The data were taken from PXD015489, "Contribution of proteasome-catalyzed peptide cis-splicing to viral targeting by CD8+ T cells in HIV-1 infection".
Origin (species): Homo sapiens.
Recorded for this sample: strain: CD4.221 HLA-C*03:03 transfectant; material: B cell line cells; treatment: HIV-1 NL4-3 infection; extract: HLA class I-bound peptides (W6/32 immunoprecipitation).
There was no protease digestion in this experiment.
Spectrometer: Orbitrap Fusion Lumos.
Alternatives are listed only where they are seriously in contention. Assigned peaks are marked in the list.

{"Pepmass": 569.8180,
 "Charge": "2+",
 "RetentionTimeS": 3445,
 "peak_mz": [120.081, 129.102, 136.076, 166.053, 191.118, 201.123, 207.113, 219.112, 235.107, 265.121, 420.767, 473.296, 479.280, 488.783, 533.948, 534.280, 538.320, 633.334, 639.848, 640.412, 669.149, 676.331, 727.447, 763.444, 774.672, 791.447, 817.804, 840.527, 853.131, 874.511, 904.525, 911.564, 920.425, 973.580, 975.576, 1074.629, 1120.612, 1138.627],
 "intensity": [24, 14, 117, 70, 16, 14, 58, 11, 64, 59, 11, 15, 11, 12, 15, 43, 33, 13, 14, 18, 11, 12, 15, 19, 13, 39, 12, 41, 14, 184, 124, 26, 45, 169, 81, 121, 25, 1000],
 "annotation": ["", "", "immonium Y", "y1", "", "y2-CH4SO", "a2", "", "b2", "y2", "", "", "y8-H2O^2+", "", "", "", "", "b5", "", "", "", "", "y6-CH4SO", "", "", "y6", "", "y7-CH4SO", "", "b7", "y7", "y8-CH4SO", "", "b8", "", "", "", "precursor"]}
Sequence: YALERLKVM(ox) (99%)
Modified residues: oxidation on M9
Precursor error: -0.1 ppm
Intensity explained: 78%
Bonds covered: 5 of 8
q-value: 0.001
Neutral mass: 1137.621 Da
Stretches of unproven order: Y1-A2, E4-R5, L6-K7